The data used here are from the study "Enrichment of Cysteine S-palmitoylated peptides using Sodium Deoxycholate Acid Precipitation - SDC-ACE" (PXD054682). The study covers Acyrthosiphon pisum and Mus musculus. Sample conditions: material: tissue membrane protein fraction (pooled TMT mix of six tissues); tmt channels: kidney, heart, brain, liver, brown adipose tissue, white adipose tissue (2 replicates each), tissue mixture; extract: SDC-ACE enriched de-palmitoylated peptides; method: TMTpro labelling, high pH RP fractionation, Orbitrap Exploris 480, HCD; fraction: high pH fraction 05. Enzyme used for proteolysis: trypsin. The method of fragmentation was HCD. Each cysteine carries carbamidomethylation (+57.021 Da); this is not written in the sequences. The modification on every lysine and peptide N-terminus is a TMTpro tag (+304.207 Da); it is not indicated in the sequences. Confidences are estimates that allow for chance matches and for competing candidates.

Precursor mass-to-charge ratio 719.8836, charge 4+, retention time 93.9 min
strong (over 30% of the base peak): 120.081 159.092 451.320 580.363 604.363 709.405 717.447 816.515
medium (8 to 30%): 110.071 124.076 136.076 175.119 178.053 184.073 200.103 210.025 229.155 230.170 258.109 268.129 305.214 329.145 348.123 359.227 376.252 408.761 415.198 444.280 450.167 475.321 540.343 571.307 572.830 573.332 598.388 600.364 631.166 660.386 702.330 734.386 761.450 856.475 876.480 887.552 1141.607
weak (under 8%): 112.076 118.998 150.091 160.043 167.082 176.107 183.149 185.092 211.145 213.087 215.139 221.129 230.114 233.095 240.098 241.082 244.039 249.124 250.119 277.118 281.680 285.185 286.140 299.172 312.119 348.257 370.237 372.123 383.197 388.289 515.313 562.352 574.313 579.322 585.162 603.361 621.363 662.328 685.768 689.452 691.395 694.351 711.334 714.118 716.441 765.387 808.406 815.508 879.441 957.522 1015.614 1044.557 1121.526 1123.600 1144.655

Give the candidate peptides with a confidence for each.
1. AVEIVAQEMMTDLPSTFEEK | 90%

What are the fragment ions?
120.081 = immonium F; 167.082 = internal PS-H2O; 183.149 = internal LP-CO; 185.092 = internal PS; 200.103 = internal AQ; 211.145 = internal LP; 221.129 = internal TF-CO; 230.114 = internal QE-CO; 233.095 = internal MT; 240.098 = internal QE-H2O; 249.124 = internal TF; 258.109 = internal QE; 268.129 = internal PST-H2O; 277.118 = internal FE; 281.680 = y2-H2O++; 286.140 = internal PST; 299.172 = internal VAQ; 305.214 = intact tag; 329.145 = internal AQE; 348.123 = internal MTD; 348.257 = a1; 376.252 = b1; 451.320 = y1; 475.321 = b2; 562.352 = y2-H2O; 571.307 = y7++; 580.363 = y2; 604.363 = b3; 689.452 = a4; 691.395 = y3-H2O; 709.405 = y3; 717.447 = b4; 816.515 = b5; 856.475 = y4; 887.552 = b6; 957.522 = y5; 1015.614 = b7; 1044.557 = y6; 1123.600 = y7-H2O; 1141.607 = y7; 1144.655 = b8

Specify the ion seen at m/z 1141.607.
That's y7 at m/z 1141.607, in other words the last 7 residues (PSTFEEK), charge 1+.